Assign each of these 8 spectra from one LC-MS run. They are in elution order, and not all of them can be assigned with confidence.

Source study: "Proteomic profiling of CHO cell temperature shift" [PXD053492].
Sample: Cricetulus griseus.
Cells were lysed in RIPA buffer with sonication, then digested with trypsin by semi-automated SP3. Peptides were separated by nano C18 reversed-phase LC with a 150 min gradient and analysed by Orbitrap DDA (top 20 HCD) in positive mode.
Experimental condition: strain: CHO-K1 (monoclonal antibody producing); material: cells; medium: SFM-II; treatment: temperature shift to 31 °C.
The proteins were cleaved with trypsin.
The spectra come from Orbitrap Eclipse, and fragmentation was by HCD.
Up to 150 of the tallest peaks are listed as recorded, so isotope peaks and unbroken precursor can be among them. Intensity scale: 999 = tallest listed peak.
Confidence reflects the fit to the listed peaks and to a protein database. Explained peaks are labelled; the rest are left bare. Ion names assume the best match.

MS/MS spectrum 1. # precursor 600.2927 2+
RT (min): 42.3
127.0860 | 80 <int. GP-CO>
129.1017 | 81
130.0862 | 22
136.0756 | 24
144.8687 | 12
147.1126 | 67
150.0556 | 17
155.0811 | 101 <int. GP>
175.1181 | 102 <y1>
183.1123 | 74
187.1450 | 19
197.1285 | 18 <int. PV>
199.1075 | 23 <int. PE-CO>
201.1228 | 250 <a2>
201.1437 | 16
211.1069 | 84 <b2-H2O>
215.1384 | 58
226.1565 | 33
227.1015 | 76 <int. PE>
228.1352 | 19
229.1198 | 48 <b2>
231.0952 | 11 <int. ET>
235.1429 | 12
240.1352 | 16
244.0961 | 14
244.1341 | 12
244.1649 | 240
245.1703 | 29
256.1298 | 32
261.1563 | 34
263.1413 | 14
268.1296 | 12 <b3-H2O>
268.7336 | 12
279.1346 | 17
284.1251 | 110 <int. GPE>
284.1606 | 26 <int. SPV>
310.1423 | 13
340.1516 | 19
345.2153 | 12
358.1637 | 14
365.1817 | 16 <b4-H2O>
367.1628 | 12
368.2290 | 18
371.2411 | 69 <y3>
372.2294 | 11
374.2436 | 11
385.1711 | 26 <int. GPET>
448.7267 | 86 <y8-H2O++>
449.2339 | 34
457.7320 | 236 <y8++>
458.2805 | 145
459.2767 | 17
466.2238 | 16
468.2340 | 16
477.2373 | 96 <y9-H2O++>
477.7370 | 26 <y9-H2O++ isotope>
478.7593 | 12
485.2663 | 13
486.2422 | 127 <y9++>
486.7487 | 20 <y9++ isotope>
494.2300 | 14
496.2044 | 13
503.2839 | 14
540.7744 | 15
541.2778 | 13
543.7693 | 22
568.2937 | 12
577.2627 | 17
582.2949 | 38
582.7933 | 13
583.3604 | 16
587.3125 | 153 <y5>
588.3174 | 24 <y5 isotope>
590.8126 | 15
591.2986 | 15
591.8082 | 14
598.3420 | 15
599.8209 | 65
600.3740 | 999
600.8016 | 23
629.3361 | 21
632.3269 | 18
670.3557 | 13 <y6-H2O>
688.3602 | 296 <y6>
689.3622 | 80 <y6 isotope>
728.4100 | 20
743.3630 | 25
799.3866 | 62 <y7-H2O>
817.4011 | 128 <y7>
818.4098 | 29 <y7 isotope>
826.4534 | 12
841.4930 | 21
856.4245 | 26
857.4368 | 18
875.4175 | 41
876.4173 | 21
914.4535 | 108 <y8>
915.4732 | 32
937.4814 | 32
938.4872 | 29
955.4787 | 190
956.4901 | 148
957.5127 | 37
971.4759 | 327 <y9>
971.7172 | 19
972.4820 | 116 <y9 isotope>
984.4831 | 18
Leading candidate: EVGPETESPVR
Posterior probability: 0.99
Precursor error: -10.1 ppm; Specificity: one end was not made by the enzyme

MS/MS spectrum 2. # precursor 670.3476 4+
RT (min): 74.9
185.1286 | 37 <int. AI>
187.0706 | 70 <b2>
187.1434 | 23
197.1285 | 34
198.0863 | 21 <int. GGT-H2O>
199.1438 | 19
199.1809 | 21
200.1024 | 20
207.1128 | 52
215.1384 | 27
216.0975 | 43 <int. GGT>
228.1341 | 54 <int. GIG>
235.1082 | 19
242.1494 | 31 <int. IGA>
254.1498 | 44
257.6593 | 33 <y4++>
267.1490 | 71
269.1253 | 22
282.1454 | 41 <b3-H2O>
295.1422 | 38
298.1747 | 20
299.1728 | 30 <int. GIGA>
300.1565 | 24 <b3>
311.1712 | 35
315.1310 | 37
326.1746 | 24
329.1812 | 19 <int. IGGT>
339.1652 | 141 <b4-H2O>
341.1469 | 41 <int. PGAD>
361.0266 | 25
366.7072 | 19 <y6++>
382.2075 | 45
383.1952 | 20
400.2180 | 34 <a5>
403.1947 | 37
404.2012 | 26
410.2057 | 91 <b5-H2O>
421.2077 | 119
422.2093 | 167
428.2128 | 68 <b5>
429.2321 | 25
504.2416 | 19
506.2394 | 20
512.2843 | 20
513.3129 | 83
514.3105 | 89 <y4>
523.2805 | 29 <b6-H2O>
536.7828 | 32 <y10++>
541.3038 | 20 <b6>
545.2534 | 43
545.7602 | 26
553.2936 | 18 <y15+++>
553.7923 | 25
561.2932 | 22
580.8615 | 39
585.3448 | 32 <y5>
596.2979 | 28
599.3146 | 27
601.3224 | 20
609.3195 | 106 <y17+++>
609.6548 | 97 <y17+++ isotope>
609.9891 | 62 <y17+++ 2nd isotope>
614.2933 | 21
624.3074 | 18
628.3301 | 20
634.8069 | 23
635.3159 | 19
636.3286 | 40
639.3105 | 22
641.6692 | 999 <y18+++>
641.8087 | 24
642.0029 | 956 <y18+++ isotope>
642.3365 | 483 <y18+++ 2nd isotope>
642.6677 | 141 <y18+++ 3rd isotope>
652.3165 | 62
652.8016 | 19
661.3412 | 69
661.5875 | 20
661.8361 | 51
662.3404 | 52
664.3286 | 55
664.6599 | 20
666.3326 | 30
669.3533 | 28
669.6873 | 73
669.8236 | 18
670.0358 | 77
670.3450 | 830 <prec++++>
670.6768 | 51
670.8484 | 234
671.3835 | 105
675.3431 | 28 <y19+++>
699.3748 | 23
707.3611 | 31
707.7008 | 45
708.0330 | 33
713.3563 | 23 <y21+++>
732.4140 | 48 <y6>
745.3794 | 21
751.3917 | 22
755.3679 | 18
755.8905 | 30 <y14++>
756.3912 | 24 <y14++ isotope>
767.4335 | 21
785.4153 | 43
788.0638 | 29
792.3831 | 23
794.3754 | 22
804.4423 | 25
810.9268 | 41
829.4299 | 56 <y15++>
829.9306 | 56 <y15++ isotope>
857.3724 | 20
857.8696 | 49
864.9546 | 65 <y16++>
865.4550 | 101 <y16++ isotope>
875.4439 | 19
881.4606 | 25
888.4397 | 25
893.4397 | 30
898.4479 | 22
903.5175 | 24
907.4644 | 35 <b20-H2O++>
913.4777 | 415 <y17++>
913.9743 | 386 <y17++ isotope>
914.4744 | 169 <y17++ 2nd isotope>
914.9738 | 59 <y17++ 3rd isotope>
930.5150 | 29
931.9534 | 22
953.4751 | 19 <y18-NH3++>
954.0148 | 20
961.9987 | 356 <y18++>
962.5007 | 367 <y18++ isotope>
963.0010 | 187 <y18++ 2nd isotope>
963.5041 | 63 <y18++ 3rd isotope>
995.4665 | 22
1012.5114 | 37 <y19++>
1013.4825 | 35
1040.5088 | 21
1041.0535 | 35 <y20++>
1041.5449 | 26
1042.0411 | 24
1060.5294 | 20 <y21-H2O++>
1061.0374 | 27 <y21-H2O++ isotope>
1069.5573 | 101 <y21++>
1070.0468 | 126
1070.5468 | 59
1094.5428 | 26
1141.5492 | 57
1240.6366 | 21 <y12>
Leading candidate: EGIGAIGGTPPAFNRPAPGADFAPNKR
Posterior probability: 0.99
Precursor error: -4.2 ppm; Specificity: one end was not made by the enzyme

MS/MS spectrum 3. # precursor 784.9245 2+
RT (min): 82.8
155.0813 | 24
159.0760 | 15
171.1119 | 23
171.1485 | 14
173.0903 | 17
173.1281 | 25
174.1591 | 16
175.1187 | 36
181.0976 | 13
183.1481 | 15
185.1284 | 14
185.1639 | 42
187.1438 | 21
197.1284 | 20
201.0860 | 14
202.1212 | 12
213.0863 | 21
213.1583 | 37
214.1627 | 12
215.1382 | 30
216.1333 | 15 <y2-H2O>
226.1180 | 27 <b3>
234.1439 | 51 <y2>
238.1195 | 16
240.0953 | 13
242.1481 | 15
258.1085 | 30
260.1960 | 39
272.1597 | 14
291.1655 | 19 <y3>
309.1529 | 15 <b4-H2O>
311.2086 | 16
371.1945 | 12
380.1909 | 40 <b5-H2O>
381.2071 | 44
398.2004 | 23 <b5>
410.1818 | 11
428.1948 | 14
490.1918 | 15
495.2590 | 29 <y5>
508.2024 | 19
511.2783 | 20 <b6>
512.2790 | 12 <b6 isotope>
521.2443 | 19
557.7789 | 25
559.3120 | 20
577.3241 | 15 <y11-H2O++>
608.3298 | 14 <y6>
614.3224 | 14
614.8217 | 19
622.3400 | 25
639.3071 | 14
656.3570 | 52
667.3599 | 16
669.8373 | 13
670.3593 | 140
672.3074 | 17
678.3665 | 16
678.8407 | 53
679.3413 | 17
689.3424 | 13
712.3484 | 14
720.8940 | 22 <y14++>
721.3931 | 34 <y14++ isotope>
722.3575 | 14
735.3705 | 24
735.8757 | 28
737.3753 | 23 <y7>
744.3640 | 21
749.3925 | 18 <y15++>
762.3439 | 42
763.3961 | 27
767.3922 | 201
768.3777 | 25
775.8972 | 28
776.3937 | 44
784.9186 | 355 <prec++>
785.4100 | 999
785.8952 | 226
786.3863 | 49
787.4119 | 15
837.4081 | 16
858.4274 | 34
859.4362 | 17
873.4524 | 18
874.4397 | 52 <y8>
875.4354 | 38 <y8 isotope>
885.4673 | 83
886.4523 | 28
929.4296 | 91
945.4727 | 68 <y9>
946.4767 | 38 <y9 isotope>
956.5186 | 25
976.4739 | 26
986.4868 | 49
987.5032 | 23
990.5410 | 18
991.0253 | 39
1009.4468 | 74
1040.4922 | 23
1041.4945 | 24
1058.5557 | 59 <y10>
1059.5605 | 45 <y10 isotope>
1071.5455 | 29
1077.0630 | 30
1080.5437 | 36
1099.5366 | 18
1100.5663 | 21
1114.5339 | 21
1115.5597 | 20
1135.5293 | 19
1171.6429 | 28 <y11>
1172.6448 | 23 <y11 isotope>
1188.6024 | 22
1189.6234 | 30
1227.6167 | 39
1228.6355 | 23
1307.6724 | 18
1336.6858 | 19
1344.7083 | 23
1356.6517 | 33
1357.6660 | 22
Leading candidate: AGPTALLAHEIGFGSK
Posterior probability: 0.99
Precursor error: -0.9 ppm; Specificity: one end was not made by the enzyme

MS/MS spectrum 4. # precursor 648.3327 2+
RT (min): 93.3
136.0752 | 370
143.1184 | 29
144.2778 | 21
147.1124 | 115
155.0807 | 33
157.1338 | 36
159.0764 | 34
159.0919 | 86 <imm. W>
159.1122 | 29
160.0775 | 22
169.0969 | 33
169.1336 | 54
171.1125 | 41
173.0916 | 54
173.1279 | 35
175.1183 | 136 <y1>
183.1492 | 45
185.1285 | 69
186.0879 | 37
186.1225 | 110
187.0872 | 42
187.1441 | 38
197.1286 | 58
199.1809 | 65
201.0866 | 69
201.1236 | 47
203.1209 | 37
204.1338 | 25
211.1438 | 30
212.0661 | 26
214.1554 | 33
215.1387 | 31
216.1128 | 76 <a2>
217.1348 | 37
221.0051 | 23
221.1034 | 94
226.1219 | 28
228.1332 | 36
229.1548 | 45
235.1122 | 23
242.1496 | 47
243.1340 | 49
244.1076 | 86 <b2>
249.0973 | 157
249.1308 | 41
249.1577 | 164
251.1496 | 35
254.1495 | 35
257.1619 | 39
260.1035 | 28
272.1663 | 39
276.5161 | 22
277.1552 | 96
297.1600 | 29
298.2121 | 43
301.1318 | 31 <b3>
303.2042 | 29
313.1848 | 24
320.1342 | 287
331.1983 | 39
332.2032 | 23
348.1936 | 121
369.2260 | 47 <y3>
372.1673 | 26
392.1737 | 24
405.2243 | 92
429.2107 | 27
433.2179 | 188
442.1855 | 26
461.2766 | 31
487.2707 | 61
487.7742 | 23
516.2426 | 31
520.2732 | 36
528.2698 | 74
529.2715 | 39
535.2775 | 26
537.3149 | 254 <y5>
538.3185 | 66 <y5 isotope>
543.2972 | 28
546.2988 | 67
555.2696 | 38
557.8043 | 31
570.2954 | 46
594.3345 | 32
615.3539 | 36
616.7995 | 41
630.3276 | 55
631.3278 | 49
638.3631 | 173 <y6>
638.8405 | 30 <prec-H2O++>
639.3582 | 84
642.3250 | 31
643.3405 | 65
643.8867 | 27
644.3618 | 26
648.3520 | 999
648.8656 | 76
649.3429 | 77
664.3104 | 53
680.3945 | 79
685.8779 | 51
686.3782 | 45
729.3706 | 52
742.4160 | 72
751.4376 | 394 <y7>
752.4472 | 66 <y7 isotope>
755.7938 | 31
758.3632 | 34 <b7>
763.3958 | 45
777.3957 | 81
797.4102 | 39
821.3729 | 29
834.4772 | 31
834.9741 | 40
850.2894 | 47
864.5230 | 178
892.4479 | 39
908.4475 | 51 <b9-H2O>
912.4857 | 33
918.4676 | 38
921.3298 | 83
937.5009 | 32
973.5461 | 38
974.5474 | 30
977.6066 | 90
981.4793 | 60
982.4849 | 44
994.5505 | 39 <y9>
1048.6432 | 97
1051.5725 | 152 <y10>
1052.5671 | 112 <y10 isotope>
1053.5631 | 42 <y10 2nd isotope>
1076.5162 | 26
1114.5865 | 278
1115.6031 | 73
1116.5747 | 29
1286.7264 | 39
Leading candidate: GWGGWLTPAPPR as its M+1 isotope
Posterior probability: 0.90

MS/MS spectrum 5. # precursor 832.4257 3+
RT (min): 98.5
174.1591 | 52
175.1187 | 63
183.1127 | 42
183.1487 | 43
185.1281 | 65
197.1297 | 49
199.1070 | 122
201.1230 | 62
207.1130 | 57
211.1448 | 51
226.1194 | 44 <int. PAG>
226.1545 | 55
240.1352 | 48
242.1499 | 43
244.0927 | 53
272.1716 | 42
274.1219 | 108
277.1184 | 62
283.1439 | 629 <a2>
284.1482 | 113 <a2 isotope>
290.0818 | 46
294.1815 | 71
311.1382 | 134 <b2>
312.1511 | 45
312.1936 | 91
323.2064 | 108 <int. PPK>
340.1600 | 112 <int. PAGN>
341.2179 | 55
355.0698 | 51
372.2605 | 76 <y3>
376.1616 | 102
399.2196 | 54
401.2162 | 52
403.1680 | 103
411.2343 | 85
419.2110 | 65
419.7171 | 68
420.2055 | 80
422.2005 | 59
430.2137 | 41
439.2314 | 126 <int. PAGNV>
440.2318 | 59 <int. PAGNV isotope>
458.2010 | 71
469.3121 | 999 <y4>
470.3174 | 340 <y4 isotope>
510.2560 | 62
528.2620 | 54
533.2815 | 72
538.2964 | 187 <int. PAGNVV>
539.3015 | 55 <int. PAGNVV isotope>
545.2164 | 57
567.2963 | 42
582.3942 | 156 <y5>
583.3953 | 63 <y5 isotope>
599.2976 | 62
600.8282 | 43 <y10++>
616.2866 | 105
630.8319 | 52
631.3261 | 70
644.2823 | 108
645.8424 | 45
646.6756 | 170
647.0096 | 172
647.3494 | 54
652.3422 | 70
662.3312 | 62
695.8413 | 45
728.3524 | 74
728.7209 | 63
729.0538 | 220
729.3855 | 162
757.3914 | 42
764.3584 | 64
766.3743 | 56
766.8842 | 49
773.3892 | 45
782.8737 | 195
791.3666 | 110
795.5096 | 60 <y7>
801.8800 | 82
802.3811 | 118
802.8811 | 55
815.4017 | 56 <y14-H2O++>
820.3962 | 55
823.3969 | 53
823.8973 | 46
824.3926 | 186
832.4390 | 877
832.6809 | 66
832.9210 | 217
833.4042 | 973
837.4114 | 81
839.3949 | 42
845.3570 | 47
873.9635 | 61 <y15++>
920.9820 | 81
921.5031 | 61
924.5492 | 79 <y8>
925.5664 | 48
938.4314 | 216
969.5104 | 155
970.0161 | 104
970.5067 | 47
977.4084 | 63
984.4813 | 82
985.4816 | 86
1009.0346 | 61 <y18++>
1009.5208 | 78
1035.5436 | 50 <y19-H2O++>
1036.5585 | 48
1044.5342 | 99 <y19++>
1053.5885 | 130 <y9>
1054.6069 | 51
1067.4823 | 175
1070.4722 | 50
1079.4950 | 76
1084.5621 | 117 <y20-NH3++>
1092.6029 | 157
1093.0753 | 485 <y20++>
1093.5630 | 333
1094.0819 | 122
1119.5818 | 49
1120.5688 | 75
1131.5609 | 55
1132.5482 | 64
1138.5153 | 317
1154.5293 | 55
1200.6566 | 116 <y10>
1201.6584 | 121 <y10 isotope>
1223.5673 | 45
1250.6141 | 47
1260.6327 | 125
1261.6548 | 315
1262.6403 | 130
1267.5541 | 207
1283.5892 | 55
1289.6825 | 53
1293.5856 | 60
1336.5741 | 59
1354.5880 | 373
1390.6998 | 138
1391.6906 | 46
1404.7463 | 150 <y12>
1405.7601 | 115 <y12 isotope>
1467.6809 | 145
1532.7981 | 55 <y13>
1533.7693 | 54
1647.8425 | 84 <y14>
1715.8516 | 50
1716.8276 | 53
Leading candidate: YFPAGNVVN[Deamidated]QGFFEENVLPPKK
Posterior probability: 0.70
Alternative assignments: YFPAGNVVNQ[Deamidated]GFFEENVLPPKK (prob. 0.20); YFPAGN[Deamidated]VVNQGFFEENVLPPKK (prob. 0.05)
Localization is not certain.

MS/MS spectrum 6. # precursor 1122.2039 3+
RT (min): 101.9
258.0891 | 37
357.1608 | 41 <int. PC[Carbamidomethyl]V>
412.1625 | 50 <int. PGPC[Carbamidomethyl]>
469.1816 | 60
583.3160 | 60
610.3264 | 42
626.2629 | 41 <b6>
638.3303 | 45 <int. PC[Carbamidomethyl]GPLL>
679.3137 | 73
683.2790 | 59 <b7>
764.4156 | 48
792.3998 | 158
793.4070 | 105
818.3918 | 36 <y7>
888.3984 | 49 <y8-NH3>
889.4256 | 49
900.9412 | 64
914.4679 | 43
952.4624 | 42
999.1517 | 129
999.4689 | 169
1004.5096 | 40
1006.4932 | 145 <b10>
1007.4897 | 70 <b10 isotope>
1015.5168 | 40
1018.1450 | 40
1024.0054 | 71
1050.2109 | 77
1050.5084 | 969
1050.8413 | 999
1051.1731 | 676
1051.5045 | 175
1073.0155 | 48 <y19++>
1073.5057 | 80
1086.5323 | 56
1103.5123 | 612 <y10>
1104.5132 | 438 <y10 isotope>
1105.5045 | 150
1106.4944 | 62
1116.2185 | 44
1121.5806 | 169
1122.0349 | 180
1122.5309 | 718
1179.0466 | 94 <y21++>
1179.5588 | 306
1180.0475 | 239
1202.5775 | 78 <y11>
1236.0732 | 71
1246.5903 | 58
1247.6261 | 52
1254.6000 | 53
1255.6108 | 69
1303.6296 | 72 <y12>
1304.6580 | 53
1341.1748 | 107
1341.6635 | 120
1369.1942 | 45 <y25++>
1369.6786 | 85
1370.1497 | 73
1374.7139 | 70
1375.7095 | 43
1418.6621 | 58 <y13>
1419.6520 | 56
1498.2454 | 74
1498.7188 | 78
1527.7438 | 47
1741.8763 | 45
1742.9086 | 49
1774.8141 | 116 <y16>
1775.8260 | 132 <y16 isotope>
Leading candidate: VDPGPC[Carbamidomethyl]GPLLPDLEKPC[Carbamidomethyl]VDTVPTSPMQTADR as its M+2 isotope
Posterior probability: 0.90

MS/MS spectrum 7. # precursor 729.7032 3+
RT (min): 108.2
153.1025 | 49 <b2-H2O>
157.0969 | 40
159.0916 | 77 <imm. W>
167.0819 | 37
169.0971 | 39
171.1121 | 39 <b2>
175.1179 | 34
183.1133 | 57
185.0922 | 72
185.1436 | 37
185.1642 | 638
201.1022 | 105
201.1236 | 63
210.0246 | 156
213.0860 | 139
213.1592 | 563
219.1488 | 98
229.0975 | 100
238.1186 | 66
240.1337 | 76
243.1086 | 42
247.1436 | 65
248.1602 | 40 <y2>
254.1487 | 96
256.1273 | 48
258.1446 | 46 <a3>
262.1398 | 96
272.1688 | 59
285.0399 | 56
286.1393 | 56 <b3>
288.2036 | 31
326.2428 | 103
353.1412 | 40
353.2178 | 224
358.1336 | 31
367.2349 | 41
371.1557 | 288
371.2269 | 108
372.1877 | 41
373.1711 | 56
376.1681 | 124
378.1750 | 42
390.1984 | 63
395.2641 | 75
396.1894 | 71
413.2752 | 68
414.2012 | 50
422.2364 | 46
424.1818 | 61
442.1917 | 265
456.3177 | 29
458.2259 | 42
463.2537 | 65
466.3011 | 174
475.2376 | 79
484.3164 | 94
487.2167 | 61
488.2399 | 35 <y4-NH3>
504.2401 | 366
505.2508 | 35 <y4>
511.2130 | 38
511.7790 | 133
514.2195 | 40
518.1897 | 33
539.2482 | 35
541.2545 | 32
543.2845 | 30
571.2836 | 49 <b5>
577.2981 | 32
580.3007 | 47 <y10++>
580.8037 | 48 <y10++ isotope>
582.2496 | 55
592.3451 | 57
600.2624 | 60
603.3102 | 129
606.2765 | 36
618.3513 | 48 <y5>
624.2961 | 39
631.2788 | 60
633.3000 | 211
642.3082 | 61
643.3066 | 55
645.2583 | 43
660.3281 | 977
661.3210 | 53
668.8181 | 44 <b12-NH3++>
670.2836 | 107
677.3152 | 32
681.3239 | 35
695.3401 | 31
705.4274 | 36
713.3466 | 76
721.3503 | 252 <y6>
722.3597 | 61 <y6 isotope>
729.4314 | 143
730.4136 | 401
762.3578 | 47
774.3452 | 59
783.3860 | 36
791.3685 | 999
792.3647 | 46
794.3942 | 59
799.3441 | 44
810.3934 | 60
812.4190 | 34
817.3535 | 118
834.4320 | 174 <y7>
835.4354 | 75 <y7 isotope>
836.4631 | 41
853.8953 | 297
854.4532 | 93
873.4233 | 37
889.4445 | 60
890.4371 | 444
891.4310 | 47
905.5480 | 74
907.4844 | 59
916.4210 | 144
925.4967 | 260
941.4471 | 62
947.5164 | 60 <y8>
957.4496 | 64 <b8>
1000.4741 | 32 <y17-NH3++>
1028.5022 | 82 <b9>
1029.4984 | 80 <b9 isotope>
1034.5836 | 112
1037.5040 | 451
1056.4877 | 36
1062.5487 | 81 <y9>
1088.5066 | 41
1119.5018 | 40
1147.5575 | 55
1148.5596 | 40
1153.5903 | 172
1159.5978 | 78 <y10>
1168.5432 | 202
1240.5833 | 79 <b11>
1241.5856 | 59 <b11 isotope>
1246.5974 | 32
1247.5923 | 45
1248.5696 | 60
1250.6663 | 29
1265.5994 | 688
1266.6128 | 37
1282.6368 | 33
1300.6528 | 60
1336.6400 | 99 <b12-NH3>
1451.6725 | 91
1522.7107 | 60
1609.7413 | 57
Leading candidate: GLDWVKEEAPDILCLQETK
Posterior probability: 0.90
Precursor error: -2.4 ppm

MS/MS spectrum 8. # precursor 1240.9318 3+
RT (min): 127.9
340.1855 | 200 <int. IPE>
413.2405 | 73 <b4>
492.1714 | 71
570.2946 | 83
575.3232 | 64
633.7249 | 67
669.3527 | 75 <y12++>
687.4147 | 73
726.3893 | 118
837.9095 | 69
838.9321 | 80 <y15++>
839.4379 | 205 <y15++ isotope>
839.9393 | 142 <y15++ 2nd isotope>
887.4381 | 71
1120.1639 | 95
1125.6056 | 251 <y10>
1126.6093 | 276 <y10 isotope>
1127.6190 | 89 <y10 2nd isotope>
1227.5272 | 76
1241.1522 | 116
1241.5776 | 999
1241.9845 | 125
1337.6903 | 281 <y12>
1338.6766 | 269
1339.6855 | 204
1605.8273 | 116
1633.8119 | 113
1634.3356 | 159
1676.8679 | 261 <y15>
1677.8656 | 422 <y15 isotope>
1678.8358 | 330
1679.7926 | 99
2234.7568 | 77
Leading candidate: VALEVQNSTTEDEEQEQIPELPDPNLDMGILPR as its M+1 isotope
Posterior probability: 0.45
Alternative assignments: VALEVQN[Deamidated]STTEDEEQEQIPELPDPNLDMGILPR (prob. 0.05)
Deamidation and a 13C precursor both add about 1 Da.